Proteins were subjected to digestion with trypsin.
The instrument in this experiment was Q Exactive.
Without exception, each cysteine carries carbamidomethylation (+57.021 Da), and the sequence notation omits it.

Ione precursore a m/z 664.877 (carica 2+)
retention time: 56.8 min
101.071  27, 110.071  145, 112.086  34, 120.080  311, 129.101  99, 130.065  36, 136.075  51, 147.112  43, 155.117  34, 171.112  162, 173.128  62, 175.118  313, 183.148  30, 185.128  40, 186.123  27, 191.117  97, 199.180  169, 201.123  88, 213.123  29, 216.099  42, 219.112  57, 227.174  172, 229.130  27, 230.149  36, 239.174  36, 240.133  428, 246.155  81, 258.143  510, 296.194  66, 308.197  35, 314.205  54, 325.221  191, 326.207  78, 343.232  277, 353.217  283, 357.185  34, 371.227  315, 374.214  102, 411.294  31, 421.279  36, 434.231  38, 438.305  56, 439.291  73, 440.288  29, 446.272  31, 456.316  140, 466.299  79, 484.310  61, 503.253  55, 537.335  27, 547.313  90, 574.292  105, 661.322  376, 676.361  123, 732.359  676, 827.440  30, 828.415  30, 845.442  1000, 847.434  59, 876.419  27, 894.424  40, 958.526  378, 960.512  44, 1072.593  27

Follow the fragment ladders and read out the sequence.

Converting the precursor at m/z 664.877 (2+) to neutral mass gives 1327.739 Da.

y ladder, starting at 19.018 for water plus a proton, read from the C-terminus:
y1 175.118: +156.100 = R
y2 246.155: +71.037 = A
y3 374.214: +128.059 = Q
y4 503.253: +129.039 = E
y5 574.292: +71.039 = A
y6 661.322: +87.030 = S
y7 732.359: +71.037 = A
y8 845.442: +113.083 = L/I
y9 958.526: +113.084 = L/I
From the final y ion to the full peptide (MH+): 370.22 = a gap, left open

Starting from a proton (1.007), the b series reads from the N-terminus:
b2 171.112: +170.105 = maybe A + V, or G + L/I; order not shown
b3 258.143: +87.031 = S
b4 371.227: +113.084 = L/I
b5 484.310: +113.083 = L/I

Putting the steps together: (170.105 Da)SLLLASAEQAR. This is not a full sequence. L stands for leucine or isoleucine, which have the same mass.

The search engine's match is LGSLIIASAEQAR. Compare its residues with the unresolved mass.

LG weighs 170.106, for the gap of 170.105.
Total: 1327.746 Da calculated, 1327.739 Da from the precursor.

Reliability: 99%
Peak annotations:
* 175.118 = y1
* 246.155 = y2
* 374.214 = y3
* 503.253 = y4
* 574.292 = y5
* 661.322 = y6
* 732.359 = y7
* 845.442 = y8
* 958.526 = y9
* 171.112 = b2
* 258.143 = b3
* 371.227 = b4
* 484.310 = b5
* 229.130 = y2-NH3
* 357.185 = y3-NH3
* 827.440 = y8-H2O
* 828.415 = y8-NH3
* 240.133 = b3-H2O
* 353.217 = b4-H2O
* 466.299 = b5-H2O
* 230.149 = a3
* 343.232 = a4
* 456.316 = a5
* 173.128 = internal-SL-CO
* 185.128 = internal-IA
* 199.180 = internal-LI-CO
* 201.123 = internal-SL
* 227.174 = internal-LI
* 296.194 = internal-SLI-H2O
* 314.205 = internal-SLI
* 411.294 = internal-LIIA
* 101.071 = imm Q
* 112.086 = imm R-NH3